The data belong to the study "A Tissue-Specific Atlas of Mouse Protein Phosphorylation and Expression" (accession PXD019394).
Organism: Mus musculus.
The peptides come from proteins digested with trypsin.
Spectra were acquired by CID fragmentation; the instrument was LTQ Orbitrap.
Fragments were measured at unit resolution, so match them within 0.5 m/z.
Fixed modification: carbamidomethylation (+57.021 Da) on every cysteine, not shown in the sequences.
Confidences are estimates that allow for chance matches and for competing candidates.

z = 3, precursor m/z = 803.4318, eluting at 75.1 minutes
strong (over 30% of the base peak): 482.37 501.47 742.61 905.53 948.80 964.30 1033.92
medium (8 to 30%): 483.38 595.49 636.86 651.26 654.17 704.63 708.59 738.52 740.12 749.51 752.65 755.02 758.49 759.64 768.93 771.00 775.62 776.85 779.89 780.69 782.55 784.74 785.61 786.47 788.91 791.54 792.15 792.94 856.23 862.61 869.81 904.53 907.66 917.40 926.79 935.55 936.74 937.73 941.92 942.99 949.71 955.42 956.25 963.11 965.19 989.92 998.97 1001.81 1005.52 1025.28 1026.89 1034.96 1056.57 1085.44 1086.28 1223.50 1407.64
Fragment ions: nothing assigned
ID: unassigned